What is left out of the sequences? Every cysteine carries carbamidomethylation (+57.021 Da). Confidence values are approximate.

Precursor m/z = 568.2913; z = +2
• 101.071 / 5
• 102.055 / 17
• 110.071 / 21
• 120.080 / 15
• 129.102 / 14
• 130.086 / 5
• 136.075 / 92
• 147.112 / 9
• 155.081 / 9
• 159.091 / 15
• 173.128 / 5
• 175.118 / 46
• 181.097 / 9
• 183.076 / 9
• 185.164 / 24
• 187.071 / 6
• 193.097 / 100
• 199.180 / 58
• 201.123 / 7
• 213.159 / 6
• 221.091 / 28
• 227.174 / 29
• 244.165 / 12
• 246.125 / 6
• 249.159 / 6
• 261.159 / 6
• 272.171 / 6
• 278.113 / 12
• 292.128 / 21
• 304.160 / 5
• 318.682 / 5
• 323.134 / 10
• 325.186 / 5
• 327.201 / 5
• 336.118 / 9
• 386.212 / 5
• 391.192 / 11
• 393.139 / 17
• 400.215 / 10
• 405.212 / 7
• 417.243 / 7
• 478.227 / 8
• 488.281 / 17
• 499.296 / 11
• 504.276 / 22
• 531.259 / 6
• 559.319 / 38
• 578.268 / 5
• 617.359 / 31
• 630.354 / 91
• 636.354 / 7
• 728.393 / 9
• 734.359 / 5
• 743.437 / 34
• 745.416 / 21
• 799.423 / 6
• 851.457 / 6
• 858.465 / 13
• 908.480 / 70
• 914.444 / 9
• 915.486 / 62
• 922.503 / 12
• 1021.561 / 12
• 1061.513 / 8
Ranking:
  GYGDIAAALER, probability 99%
Calculated monoisotopic mass: 1134.5669 Da; Precursor mass error: +1.0 ppm; Share of listed intensity explained: 51%; Cleavages seen: 9 of 10; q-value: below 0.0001; Source protein: F-actin-uncapping protein LRRC16A-like isoform X1 (LOC116297813, A0A6P8I388); Protein positions: 629-639; Precursor neutral mass: 1134.568 Da; Order taken from the database: G1-Y2
Peak assignments: {"102.055": "immonium E", "136.075": "immonium Y", "175.118": "y1", "193.097": "a2", "221.091": "b2", "278.113": "b3", "304.160": "y2", "327.201": "int(IAAA)", "336.118": "int(YGD)", "393.139": "b4", "400.215": "y3-NH3", "417.243": "y3", "488.281": "y4", "531.259": "y10-NH3++", "559.319": "y5", "630.354": "y6", "743.437": "y7", "858.465": "y8", "915.486": "y9", "1061.513": "y10-NH3"}

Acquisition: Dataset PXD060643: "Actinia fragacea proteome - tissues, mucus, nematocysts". The sample is from Actinia fragacea. Sample details: material: nematocysts; extract: SDT buffer protein extract, trypsin digest. The digesting enzyme was trypsin. Acquired on Q Exactive HF.